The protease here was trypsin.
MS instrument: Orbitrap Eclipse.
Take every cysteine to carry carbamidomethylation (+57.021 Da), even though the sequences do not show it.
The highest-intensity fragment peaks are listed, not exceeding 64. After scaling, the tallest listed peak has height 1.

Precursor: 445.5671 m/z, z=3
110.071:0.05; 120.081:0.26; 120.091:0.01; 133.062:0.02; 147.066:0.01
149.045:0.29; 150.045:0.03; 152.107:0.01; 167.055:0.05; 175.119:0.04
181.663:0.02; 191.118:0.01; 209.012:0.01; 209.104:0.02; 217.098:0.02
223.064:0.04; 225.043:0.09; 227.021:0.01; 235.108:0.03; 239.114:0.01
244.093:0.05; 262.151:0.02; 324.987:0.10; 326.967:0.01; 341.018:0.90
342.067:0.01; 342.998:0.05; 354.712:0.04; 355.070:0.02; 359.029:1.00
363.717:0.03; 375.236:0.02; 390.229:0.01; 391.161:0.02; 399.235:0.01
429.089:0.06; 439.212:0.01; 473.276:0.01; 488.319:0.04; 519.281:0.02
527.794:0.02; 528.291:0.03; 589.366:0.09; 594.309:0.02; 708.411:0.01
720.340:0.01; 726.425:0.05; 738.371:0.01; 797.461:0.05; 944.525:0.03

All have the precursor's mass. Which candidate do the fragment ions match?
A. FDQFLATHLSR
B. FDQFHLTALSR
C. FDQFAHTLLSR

C
Matched b and y ions by option: 8 for A, 8 for B and 12 for C.

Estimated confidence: very high, 99%
Annotation:
imm(H)	110.071
imm(F)	120.081
y1	175.119
a2	235.108
y2	262.151
y6-18(2+)	354.712
y6(2+)	363.717
y3	375.236
y7-18(2+)	390.229
b3	391.161
y7(2+)	399.235
y4	488.319
y9-18(2+)	527.794
y9-17(2+)	528.291
y5	589.366
y10(2+)	594.309
y6-18	708.411
y6	726.425
y7	797.461
y8	944.525